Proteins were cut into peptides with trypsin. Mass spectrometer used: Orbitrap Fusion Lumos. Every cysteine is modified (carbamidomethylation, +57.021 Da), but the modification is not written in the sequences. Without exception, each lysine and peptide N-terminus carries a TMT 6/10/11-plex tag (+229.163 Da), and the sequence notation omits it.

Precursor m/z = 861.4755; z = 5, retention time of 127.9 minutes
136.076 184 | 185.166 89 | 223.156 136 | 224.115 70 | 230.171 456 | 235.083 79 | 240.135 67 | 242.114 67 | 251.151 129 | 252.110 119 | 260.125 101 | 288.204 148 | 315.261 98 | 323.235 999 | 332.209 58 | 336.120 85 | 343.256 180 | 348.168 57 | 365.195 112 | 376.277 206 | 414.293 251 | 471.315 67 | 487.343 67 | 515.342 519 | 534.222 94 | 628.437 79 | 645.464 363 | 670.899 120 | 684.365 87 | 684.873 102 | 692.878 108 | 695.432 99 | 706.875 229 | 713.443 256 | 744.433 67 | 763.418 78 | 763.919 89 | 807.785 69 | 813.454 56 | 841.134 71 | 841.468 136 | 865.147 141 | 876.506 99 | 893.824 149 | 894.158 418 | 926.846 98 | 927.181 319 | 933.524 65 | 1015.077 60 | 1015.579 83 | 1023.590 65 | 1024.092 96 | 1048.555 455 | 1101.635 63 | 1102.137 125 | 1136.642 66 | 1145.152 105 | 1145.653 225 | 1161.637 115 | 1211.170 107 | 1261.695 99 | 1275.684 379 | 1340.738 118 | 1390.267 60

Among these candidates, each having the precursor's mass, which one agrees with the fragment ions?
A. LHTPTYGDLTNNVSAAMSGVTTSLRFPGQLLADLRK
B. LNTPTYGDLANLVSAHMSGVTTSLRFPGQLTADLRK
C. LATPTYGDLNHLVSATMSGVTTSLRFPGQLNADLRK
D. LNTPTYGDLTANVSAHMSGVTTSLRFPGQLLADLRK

(C)

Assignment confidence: 0.99
Annotation:
136.076 → Y immonium
223.156 → internal-HL-CO
224.115 → internal-NH-CO
230.171 → cleaved tag
242.114 → internal-SAT-H2O
251.151 → internal-HL
252.110 → internal-NH
260.125 → internal-SAT
315.261 → a1
323.235 → y3^2+
336.120 → internal-YGD
343.256 → b1
365.195 → internal-LNH
376.277 → y1
414.293 → b2
487.343 → a3
515.342 → b3
534.222 → internal-PTYGD
628.437 → y3-NH3
645.464 → y3
670.899 → y10^2+
695.432 → b5-H2O
706.875 → b11^2+
713.443 → b5
744.433 → y11^2+
763.418 → b12^2+
763.919 → b12^2+ isotope
841.134 → y21^3+
841.468 → y21^3+ isotope
876.506 → b6
893.824 → y23^3+
894.158 → y23^3+ isotope
926.846 → y24^3+
933.524 → b7
1015.077 → y16-NH3^2+
1015.579 → y16-NH3^2+ isotope
1023.590 → y16^2+
1024.092 → y16^2+ isotope
1048.555 → b8
1101.635 → y18^2+
1102.137 → y18^2+ isotope
1136.642 → y19-NH3^2+
1145.152 → y19^2+
1145.653 → y19^2+ isotope
1161.637 → b9
1275.684 → b10